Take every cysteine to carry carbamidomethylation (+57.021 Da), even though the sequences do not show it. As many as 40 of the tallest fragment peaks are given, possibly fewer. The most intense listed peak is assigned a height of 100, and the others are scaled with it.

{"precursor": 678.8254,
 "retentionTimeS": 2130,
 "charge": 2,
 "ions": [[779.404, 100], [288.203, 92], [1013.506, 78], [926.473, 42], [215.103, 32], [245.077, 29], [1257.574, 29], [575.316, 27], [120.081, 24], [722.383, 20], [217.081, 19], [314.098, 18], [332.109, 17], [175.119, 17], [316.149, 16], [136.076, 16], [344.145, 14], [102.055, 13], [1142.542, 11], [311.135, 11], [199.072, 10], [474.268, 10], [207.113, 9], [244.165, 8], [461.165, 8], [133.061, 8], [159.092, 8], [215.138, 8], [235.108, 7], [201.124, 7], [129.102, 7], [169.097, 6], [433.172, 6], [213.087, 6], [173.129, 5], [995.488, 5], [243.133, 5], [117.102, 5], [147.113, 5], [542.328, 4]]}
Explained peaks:
ion	m/z
Imm-E	102.055
Imm-F	120.081
y1	175.119
internal ES-H2O	199.072
internal SF-CO	207.113
b2	215.103
internal ES	217.081
internal SF	235.108
internal N(+0.98)E	245.077
y2	288.203
internal N(+0.98)ES-H2O	314.098
a3	316.149
internal N(+0.98)ES	332.109
b3	344.145
y4	474.268
y5	575.316
y6	722.383
y7	779.404
y8	926.473
y9-H2O	995.488
y9	1013.506
y10	1142.542
y11	1257.574
Peptide: VN(+0.98)ESFGFTADLR
Assignment confidence: secure
Other candidates: none found
Modifications: deamidation on N2; Monoisotopic mass: 1355.6357 Da; Share of listed intensity explained: 84%; Bonds covered: 10 of 11; Source protein: Elongation factor 2 (EEF2, P13639); Precursor neutral mass: 1355.636 Da; Order taken from the database: A9-D10

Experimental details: The origin of the sample is Homo sapiens. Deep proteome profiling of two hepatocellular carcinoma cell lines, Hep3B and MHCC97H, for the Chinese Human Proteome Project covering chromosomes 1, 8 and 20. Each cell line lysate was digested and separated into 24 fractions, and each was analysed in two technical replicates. The spectra were recorded with HCD fragmentation.